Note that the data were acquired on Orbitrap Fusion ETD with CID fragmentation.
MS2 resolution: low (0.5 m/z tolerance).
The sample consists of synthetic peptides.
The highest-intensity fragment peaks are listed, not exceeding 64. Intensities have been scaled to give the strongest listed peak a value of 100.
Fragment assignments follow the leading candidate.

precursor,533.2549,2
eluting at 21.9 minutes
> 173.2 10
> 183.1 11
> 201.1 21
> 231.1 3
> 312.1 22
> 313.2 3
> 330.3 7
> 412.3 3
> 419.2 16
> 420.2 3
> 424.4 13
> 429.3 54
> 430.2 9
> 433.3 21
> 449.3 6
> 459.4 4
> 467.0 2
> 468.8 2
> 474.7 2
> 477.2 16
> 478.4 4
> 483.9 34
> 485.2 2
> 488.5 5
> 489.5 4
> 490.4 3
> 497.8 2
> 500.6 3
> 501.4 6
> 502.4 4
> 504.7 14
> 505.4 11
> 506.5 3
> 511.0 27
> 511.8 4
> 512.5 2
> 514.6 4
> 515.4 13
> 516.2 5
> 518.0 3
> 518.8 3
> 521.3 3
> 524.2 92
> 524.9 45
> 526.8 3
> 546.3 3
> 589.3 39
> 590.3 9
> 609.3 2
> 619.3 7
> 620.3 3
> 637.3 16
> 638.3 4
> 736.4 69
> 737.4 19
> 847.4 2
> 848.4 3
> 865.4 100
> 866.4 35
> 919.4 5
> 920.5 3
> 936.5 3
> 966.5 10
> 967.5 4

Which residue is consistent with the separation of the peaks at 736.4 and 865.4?
Spacing 129.0 -> glutamate (E), residue mass 129.0.

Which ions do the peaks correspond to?
- 429.3: y4
- 589.3: y5 +C(cam)
- 736.4: y6 +F
- 865.4: y7 +E
- 433.3: y7++
- 966.5: y8 +T
- 483.9: y8++
- 201.1: b2 +VT
- 330.3: b3 +E
- 477.2: b4 +F
- 637.3: b5 +C(cam)
- 919.4: b8 +PNA
- 412.3: y4-NH3
- 847.4: y7-H2O
- 424.4: y7-H2O++
- 183.1: b2-H2O
- 312.1: b3-H2O
- 619.3: b5-H2O
- 173.2: a2
- 449.3: a4
- 609.3: a5
- 524.2: precursor-H2O++
- 430.2: y4 isotope
- 478.4: b4 isotope
- 590.3: y5 isotope
- 620.3: b5-H2O isotope
- 638.3: b5 isotope
- 737.4: y6 isotope
- 866.4: y7 isotope
- 920.5: b8 isotope
- 967.5: y8 isotope

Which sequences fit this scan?
VTEFC(cam)PNAK
Chance of being right: 99%

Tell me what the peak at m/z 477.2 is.
m/z 477.2: b4, the first 4 residues (VTEF), charge 1+.

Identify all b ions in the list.
b2, b3, b4, b5 and b8.

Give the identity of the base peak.
m/z 865.4: y7, the last 7 residues (EFCPNAK), charge 1+.